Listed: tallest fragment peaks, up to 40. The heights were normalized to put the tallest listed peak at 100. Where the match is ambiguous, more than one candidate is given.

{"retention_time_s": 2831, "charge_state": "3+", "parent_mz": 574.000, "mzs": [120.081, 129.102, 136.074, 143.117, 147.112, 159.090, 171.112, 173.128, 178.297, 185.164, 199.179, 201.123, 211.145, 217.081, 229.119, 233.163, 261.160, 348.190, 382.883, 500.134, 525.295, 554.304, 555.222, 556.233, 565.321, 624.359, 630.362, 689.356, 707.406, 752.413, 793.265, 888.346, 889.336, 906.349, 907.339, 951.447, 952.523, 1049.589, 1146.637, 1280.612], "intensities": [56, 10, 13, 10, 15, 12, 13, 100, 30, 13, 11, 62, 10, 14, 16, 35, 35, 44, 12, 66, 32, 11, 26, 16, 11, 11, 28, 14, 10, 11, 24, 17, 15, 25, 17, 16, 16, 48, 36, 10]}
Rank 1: SIFILPPSLQALHQR
Confidence: 0.99
Could also be: nothing close
Chemical formula: C80H130N22O20
Calculated mass: 1718.9832 Da
Cleavages seen: 8 of 14
Precursor neutral mass: 1718.978 Da
Residues the ladder does not order: S1-I2, S8-L9, A11-R15
Peak annotations: 624.359 (y5), 752.413 (y6), 952.523 (y8), 1049.589 (y9), 525.295 (y9++), 1146.637 (y10), 630.362 (y11++), 201.123 (b2), 348.190 (b3), 173.128 (a2), 211.145 (int(LP)), 233.163 (int(IF-CO)), 261.160 (int(IF)), 120.081 (F immonium)

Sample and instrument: Digestion: trypsin. MS/MS on LTQ Orbitrap Elite, fragmentation by HCD.